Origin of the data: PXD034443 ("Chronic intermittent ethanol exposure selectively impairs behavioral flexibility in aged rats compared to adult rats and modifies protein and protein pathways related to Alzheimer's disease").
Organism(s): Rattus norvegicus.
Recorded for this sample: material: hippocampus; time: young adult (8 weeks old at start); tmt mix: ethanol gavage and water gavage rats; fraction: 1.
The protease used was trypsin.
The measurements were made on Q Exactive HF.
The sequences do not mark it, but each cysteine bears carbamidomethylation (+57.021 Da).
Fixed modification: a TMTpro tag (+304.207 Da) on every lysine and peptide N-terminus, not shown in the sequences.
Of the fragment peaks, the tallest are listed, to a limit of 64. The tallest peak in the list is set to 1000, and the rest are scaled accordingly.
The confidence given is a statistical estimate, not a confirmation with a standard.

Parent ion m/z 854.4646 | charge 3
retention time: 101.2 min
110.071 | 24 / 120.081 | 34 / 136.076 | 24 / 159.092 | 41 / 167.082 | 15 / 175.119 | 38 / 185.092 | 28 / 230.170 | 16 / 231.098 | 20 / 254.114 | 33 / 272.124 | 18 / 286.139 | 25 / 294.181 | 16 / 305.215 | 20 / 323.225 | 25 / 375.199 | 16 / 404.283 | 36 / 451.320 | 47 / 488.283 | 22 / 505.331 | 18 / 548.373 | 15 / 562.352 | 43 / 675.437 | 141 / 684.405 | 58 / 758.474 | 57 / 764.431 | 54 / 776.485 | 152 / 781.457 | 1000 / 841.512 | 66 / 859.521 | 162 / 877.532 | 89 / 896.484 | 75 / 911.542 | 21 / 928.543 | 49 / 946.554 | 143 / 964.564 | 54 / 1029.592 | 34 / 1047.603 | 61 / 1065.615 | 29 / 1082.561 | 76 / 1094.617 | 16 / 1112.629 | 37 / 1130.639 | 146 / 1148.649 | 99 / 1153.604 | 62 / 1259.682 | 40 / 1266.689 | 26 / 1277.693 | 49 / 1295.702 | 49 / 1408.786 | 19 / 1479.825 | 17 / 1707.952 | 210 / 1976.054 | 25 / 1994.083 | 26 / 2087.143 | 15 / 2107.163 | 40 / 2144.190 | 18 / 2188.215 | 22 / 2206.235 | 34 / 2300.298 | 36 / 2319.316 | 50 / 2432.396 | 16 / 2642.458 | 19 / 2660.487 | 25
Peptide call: VTGLTTSTTELAWDPPVLAER - confident, 99%
PTMs: only the fixed ones
Chemical formula: C108[13C]7H186N26[15N]2O37
Theoretical neutral mass: 2560.3709 Da
Mass error: +0.4 ppm
Explained intensity: 69%
Organism: Rattus norvegicus
Residues the ladder does not order: T9-E10, A19-E20
Ion assignments: 159.09 (immonium W) | 175.12 (y1) | 231.10 (int(TE)) | 294.18 (y5^2) | 305.22 (intact tag) | 375.20 (y3) | 404.28 (b1) | 488.28 (y4) | 505.33 (b2) | 562.35 (b3) | 675.44 (b4) | 684.41 (y6) | 758.47 (b5-H2O) | 764.43 (y7-NH3) | 776.49 (b5) | 781.46 (y7) | 859.52 (b6-H2O) | 877.53 (b6) | 896.48 (y8) | 946.55 (b7-H2O) | 964.56 (b7) | 1047.60 (b8-H2O) | 1065.62 (b8) | 1082.56 (y9) | 1148.65 (b9-H2O) | 1153.60 (y10) | 1266.69 (y11) | 1277.69 (b10-H2O) | 1295.70 (b10) | 1408.79 (b11) | 1479.83 (b12)